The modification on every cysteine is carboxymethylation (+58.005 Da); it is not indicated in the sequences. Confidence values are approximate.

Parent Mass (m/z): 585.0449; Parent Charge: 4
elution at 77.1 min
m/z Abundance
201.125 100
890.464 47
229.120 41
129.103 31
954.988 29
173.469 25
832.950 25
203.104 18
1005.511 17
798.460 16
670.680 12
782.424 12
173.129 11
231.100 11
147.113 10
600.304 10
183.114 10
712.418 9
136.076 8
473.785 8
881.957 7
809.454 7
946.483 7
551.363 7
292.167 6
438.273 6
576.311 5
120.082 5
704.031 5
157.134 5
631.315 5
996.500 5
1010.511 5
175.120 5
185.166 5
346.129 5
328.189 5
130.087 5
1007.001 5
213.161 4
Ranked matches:
#1 DLVTEDTGVRNEAQEEIYKK | very high
Modifications: none
Elemental formula: C99H161N27O38
Monoisotopic mass: 2336.1496 Da
Intensity explained: 76%
Bond coverage: 10 of 19
Order taken from the database: D1-L2, G8-Q14, Y18-K19
Annotated peaks:
| m/z | ion |
|---|---|
| 201.13 | a2 |
| 890.46 | y15²⁺ |
| 229.12 | b2 |
| 129.10 | y1-H2O |
| 954.99 | y16²⁺ |
| 832.95 | y14²⁺ |
| 203.10 | TE-CO internal |
| 1005.51 | y17²⁺ |
| 670.68 | y17³⁺ |
| 782.42 | y13²⁺ |
| 231.10 | TE internal |
| 147.11 | y1 |
| 136.08 | Imm-Y |
| 881.96 | y15-NH3²⁺ |
| 809.45 | y6 |
| 946.48 | y16-NH3²⁺ |
| 551.36 | y4 |
| 438.27 | y3 |
| 996.50 | y17-H2O²⁺ |
| 185.17 | LV-CO internal |
| 346.13 | TED internal |
| 328.19 | b3 |
| 130.09 | y1-NH3 |
| 213.16 | LV internal |

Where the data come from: Sample origin: Homo sapiens. Sample conditions: material: immortalized podocytes, streptavidin pulldown; treatment: BioID bait Cdc42; genotype: wild type. Enzymatic digestion was performed using trypsin. Data were collected on Orbitrap Fusion.